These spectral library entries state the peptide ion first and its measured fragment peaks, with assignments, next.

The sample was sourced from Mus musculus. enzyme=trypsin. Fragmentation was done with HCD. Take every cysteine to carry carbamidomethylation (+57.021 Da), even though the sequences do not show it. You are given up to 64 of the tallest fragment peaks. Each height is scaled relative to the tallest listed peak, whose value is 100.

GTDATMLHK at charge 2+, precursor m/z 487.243
x = 120.081, y = 8
x = 129.102, y = 22, ion = y1-H2O
x = 130.086, y = 8, ion = y1-NH3
x = 131.081, y = 14, ion = a2
x = 136.075, y = 7
x = 141.066, y = 11, ion = b2-H2O
x = 147.113, y = 12, ion = y1
x = 156.077, y = 7
x = 158.092, y = 4
x = 159.076, y = 10, ion = b2
x = 164.034, y = 5
x = 171.078, y = 3
x = 173.128, y = 4
x = 173.443, y = 21
x = 175.119, y = 31
x = 178.053, y = 8
x = 181.061, y = 16
x = 199.071, y = 5
x = 200.140, y = 20
x = 201.124, y = 8
x = 216.098, y = 11
x = 228.135, y = 29
x = 237.277, y = 4
x = 238.085, y = 3
x = 242.188, y = 3
x = 246.156, y = 4
x = 256.093, y = 13, ion = b3-H2O
x = 260.196, y = 21
x = 266.160, y = 12, ion = y2-H2O
x = 268.540, y = 4
x = 271.176, y = 16
x = 274.103, y = 4, ion = b3
x = 284.172, y = 20, ion = y2
x = 288.119, y = 6, ion = int. TDA
x = 300.178, y = 4
x = 337.156, y = 4
x = 341.218, y = 10
x = 378.179, y = 5
x = 395.203, y = 11
x = 397.255, y = 5, ion = y3
x = 399.551, y = 3
x = 435.199, y = 4
x = 455.685, y = 5
x = 470.308, y = 7
x = 471.295, y = 7
x = 478.245, y = 4
x = 528.296, y = 9, ion = y4
x = 529.277, y = 4
x = 541.238, y = 4
x = 558.269, y = 10
x = 584.319, y = 4
x = 585.321, y = 5
x = 615.318, y = 4
x = 629.347, y = 17, ion = y5
x = 645.309, y = 6
x = 669.311, y = 4
x = 700.383, y = 14, ion = y6
x = 701.395, y = 5
x = 702.324, y = 12
x = 742.321, y = 4
x = 759.342, y = 100
x = 815.412, y = 20, ion = y7
x = 870.373, y = 25
Chance of being right: 0.99

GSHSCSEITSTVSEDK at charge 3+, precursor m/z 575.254
x = 129.102, y = 29, ion = y1-H2O
x = 147.112, y = 14, ion = y1
x = 173.432, y = 80
x = 173.450, y = 28
x = 262.141, y = 28, ion = y2
x = 276.155, y = 27
x = 283.839, y = 13
x = 297.238, y = 16
x = 300.171, y = 17
x = 345.222, y = 14
x = 364.081, y = 100
x = 364.126, y = 16, ion = b7-H2O^2+
x = 369.149, y = 16, ion = b4
x = 373.170, y = 17, ion = y3-H2O
x = 461.799, y = 14
x = 478.216, y = 54, ion = y4
x = 577.286, y = 38, ion = y5
x = 678.334, y = 43, ion = y6
x = 727.246, y = 37, ion = b7-H2O
x = 745.258, y = 98, ion = b7
x = 765.368, y = 57, ion = y7
x = 858.344, y = 26, ion = b8
x = 866.407, y = 51, ion = y8
Chance of being right: 0.99

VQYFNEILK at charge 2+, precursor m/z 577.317
x = 120.081, y = 54, ion = imm F
x = 120.626, y = 9
x = 130.086, y = 14, ion = y1-NH3
x = 136.075, y = 22, ion = imm Y
x = 141.431, y = 10
x = 147.112, y = 19, ion = y1
x = 151.311, y = 11
x = 152.667, y = 12
x = 173.428, y = 20
x = 173.446, y = 52
x = 178.053, y = 21
x = 210.024, y = 12
x = 211.108, y = 24, ion = b2-NH3
x = 212.042, y = 16
x = 219.113, y = 21
x = 228.134, y = 38, ion = b2
x = 244.093, y = 19, ion = int. NE
x = 270.907, y = 14
x = 307.142, y = 13
x = 357.177, y = 26, ion = int. NEI
x = 373.284, y = 17, ion = y3
x = 391.162, y = 21, ion = int. FNE
x = 518.779, y = 22, ion = y8-H2O^2+
x = 554.226, y = 54, ion = int. YFNE
x = 616.369, y = 27, ion = y5
x = 664.269, y = 15
x = 665.265, y = 26
x = 667.311, y = 26
x = 763.434, y = 60, ion = y6
x = 858.356, y = 23
x = 859.347, y = 36
x = 926.503, y = 100, ion = y7
x = 1037.527, y = 32, ion = y8-NH3
Chance of being right: 0.99